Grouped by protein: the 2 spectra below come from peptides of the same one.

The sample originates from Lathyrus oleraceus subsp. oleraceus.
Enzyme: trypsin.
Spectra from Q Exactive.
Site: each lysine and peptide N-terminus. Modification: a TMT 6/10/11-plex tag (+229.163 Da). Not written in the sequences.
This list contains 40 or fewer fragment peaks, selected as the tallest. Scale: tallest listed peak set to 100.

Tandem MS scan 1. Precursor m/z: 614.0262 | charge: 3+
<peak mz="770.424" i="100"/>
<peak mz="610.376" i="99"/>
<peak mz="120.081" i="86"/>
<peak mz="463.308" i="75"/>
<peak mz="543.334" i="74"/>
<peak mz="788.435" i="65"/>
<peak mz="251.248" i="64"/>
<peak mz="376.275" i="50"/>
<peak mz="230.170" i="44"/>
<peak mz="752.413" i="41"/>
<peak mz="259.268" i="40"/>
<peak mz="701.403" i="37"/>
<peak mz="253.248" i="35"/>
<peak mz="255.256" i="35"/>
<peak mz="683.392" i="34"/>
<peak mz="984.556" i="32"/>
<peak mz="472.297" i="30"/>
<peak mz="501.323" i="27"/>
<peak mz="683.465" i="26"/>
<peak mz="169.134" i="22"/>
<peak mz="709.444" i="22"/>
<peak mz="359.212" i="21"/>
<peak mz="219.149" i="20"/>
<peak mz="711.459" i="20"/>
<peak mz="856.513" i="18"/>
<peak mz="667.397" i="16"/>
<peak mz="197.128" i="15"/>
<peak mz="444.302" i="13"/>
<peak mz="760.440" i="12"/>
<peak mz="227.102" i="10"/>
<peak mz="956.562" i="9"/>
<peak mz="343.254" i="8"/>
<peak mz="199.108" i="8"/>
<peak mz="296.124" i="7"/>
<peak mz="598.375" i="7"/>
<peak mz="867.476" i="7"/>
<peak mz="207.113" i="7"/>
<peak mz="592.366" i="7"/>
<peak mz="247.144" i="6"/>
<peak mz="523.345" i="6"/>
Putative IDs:
* ELAASSPVFVFSK (confidence 99%)
Peak annotations:
m/z 120.08: F immonium
m/z 169.13: int. PV-CO
m/z 197.13: int. PV
m/z 219.15: int. VF-CO
m/z 230.17: intact tag
m/z 247.14: int. VF
m/z 359.21: b1
m/z 376.28: y1
m/z 444.30: a2
m/z 463.31: y2
m/z 472.30: b2
m/z 543.33: b3
m/z 592.37: y3-H2O
m/z 610.38: y3
m/z 683.39: b5-H2O
m/z 701.40: b5
m/z 709.44: y4
m/z 760.44: a6
m/z 770.42: b6-H2O
m/z 788.44: b6
m/z 856.51: y5
m/z 867.48: b7-H2O
m/z 956.56: a8
m/z 984.56: b8
Probably co-isolated: LTGPIPESFGSFK [z=3] - b3 501.32, y2 523.35, b4 598.38, y4 667.40, b5 711.46

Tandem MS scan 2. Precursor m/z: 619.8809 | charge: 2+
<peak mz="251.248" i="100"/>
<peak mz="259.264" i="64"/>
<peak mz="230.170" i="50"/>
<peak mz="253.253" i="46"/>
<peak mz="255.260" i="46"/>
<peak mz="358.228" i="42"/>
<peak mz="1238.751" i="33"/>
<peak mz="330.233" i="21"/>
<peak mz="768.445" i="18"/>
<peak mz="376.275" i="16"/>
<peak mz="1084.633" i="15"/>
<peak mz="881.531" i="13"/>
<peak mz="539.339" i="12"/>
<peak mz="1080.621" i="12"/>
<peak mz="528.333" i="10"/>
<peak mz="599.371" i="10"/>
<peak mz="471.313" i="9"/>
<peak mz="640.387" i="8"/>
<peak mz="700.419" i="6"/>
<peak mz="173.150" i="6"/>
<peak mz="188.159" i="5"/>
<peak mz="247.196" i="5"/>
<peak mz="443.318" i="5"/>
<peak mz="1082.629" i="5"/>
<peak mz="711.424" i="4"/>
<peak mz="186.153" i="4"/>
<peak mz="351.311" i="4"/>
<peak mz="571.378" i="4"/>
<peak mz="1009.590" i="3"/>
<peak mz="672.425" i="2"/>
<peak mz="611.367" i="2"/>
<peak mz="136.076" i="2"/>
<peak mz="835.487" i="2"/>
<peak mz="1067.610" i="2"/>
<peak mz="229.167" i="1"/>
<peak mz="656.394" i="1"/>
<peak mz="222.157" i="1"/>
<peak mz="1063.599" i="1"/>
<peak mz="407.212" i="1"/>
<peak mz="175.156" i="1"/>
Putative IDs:
* QIGATYK (confidence 99%)
Peak annotations:
m/z 136.08: Y immonium
m/z 230.17: intact tag
m/z 330.23: a1
m/z 358.23: b1
m/z 376.28: y1
m/z 443.32: a2
m/z 471.31: b2
m/z 528.33: b3
m/z 539.34: y2
m/z 571.38: a4
m/z 599.37: b4
m/z 611.37: prec-NH3++
m/z 640.39: y3
m/z 672.43: a5
m/z 700.42: b5
m/z 711.42: y4
m/z 768.45: y5
m/z 881.53: y6
m/z 1238.75: prec

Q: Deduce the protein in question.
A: Glutaredoxin (KIW84_053388, A0A9D5AG68, Pisum sativum).

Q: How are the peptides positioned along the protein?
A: ELAASSPVFVFSK (26-38), QIGATYK (53-59).

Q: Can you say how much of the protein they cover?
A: They account for 20 of the protein's 127 residues (16%).